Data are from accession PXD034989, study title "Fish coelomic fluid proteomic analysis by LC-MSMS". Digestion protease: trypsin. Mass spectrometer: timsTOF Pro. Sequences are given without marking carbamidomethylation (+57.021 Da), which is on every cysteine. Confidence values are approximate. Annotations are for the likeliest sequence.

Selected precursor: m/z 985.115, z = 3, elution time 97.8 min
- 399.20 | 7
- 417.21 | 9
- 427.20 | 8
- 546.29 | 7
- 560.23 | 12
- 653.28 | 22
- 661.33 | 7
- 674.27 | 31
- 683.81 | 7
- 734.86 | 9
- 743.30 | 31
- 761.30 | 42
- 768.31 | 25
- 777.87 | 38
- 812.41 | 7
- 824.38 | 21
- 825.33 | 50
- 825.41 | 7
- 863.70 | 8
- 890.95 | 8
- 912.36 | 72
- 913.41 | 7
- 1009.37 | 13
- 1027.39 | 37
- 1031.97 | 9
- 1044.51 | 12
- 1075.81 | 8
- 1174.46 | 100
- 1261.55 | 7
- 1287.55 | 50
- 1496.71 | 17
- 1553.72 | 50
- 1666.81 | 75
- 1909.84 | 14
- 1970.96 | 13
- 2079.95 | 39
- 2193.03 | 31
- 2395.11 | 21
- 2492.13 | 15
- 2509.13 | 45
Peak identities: 653.28 = y5 | 768.31 = y6 +D | 825.33 = y7 +G | 912.36 = y8 +S | 1027.39 = y9 +D | 1174.46 = y10 +F | 1287.55 = y11 +L | 1909.84 = y17 | 2079.95 = y19 +GL | 2193.03 = y20 +L | 2509.13 = y23 +DNS | 560.23 = b5 | 674.27 = b6 +N | 761.30 = b7 +S | 1044.51 = b10 +LGL | 1496.71 = b14 | 1553.72 = b15 +G | 1666.81 = b16 +L | 1009.37 = y9-H2O | 1031.97 = y19-NH3++ | 2492.13 = y23-NH3 | 427.20 = b4-H2O | 743.30 = b7-H2O | 913.41 = b9-H2O
Best candidate: (-17.03)-QFSVDNSLGLSHDLGLLFDSGDGCNFR
Confidence: firm
Chemical formula: C128H189N35O44S
Monoisotopic mass: 2952.3348 Da
Share of listed intensity explained: 81%
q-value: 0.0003
Residues the ladder does not order: Q1-V4, G9-L10, S11-L14, G23-R27